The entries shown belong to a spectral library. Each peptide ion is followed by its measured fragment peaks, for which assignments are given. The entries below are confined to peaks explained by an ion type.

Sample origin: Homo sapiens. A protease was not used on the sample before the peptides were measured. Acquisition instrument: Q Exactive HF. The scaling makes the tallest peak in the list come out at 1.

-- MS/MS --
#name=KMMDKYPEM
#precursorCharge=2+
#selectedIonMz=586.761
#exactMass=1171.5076
#m/z (Th) | Relative | ion
84.045 | 0.030 | immonium E-H2O
84.082 | 1.000 | immonium K-NH3
104.054 | 0.123 | immonium M
136.076 | 0.106 | immonium Y
150.059 | 0.090 | y1
243.117 | 0.030 | b2-NH3
260.143 | 0.042 | b2
261.091 | 0.075 | y2-H2O
358.143 | 0.038 | y3-H2O
375.171 | 0.058 | int. MDK
376.154 | 0.358 | y3
390.167 | 0.028 | int. YPE
407.193 | 0.042 | int. DKY
488.200 | 0.030 | b4-H2O
506.209 | 0.135 | b4
538.234 | 0.127 | int. MDKY
539.220 | 0.091 | y4
634.303 | 0.028 | b5
779.359 | 0.174 | b6-H2O
797.371 | 0.154 | b6
913.377 | 0.187 | y7
1044.419 | 0.100 | y8
Confidence: firm

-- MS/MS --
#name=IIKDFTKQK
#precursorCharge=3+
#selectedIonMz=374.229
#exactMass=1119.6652
#m/z (Th) | Relative | ion
84.045 | 0.017 | immonium Q-NH3
84.081 | 0.437 | immonium K-NH3
86.097 | 1.000 | immonium L/I
120.081 | 0.040 | immonium F
129.102 | 0.530 | y1-H2O
130.086 | 0.065 | y1-NH3
147.113 | 0.041 | y1
199.181 | 0.138 | a2
227.176 | 0.025 | b2
257.161 | 0.019 | y2-H2O
258.145 | 0.036 | y2-NH3
275.171 | 0.030 | y2
357.213 | 0.021 | int. IKD
447.753 | 0.015 | y7++
504.312 | 0.020 | y4
651.378 | 0.031 | y5
766.409 | 0.245 | y6
894.501 | 0.034 | y7
Confidence: firm

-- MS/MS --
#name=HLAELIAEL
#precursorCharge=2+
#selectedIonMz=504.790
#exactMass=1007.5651
#m/z (Th) | Relative | ion
84.045 | 0.084 | immonium E-H2O
86.097 | 1.000 | immonium L/I
102.056 | 0.246 | immonium E
110.072 | 0.084 | immonium H
132.102 | 0.334 | y1
157.134 | 0.202 | int. LA-CO
173.093 | 0.068 | int. AE-CO
185.129 | 0.081 | int. LA
199.181 | 0.054 | int. LI-CO
201.088 | 0.197 | int. AE
223.156 | 0.029 | a2
227.176 | 0.042 | int. LI
243.135 | 0.265 | y2-H2O
251.151 | 0.095 | b2
261.146 | 0.038 | y2
304.178 | 0.021 | b3-H2O
314.172 | 0.025 | y3-H2O
322.189 | 0.029 | b3
332.182 | 0.015 | y3
427.258 | 0.024 | y4-H2O
451.232 | 0.119 | b4
536.322 | 0.050 | a5
546.304 | 0.017 | b5-H2O
564.316 | 0.447 | b5
649.404 | 0.071 | a6
659.390 | 0.018 | b6-H2O
677.400 | 0.258 | b6
720.438 | 0.015 | a7
748.439 | 0.153 | b7
877.482 | 0.023 | b8
Confidence: firm

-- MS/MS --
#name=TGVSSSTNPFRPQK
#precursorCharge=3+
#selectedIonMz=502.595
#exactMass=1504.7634
#m/z (Th) | Relative | ion
129.102 | 0.967 | y1-H2O
130.087 | 0.090 | y1-NH3
147.113 | 0.095 | y1
159.077 | 0.401 | b2
240.134 | 0.044 | b3-H2O
258.145 | 0.071 | b3
372.224 | 0.154 | y3
386.726 | 0.065 | y6++
528.326 | 0.063 | y4
581.303 | 0.076 | y10++
755.417 | 0.050 | y6-NH3
772.447 | 1.000 | y6
886.487 | 0.237 | y7
987.530 | 0.134 | y8
1074.567 | 0.165 | y9
1248.631 | 0.417 | y11
Confidence: firm

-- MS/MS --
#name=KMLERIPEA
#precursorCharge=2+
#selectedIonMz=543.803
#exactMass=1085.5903
#m/z (Th) | Relative | ion
84.045 | 0.031 | immonium E-H2O
84.082 | 1.000 | immonium K-NH3
86.097 | 0.274 | immonium L/I
101.108 | 0.065 | a1
102.056 | 0.034 | immonium E
104.053 | 0.029 | immonium M
201.087 | 0.030 | y2-H2O
243.118 | 0.038 | b2-NH3
260.143 | 0.043 | b2
316.152 | 0.148 | y3
373.229 | 0.026 | b3
399.234 | 0.026 | int. LER
585.335 | 0.079 | y5
658.367 | 0.029 | b5
714.381 | 0.195 | y6
743.463 | 0.051 | a6
754.430 | 0.063 | b6-NH3
771.453 | 0.120 | b6
827.465 | 0.708 | y7
958.506 | 0.724 | y8
Confidence: firm

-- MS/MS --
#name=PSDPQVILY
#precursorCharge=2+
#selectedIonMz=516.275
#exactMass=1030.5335
#m/z (Th) | Relative | ion
72.081 | 0.151 | immonium V
84.045 | 0.050 | immonium Q-NH3
86.097 | 1.000 | immonium L/I
101.072 | 0.026 | immonium Q
136.076 | 0.102 | immonium Y
182.081 | 0.194 | y1
199.181 | 0.030 | int. IL-CO
226.119 | 0.127 | int. PQ
227.176 | 0.041 | int. IL
295.166 | 0.096 | y2
300.120 | 0.034 | b3
325.187 | 0.134 | int. PQV
438.271 | 0.048 | int. PQVI
525.229 | 0.154 | b5
624.297 | 0.292 | b6
737.383 | 0.051 | b7
Confidence: firm